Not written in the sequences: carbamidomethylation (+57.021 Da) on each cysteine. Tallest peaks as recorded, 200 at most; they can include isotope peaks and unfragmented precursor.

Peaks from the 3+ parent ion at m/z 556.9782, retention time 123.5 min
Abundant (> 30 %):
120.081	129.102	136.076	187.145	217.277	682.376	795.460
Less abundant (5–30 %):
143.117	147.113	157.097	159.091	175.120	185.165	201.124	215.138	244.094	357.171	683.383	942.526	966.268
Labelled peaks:
| m/z | ion |
|---|---|
| 120.081 | immonium F |
| 129.102 | a2 |
| 147.113 | y1 |
| 157.097 | b2 |
| 187.145 | int. TI-CO |
| 201.124 | int. VT |
| 215.138 | int. TI |
| 244.094 | int. DQ |
| 682.376 | y6 |
| 683.383 | y6 isotope |
| 795.460 | y7 |
| 942.526 | y8 |
Top candidate: GVTIDQLFISTFTVK [0.90]
Molecular formula: C78H125N17O23 | Precursor mass error: -0.4 ppm | Share of listed intensity explained: 74% | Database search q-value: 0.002 | From protein: ATP-dependent helicase/nuclease subunit A (addA, Q8DT76) | Residues: 68-82 | Neutral mass: 1667.913 Da | Stretches of unproven order: G1-V2, T3-L7, S10-V14

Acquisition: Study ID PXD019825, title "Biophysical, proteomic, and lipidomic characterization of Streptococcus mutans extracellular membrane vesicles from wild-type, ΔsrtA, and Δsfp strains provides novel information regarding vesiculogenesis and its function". Sample species: Streptococcus mutans serotype C. Sample details: material: cytoplasmic membrane; medium: Terleckyj defined medium; genotype: srtA deletion. The digest was prepared with trypsin. These spectra were measured on Q Exactive HF.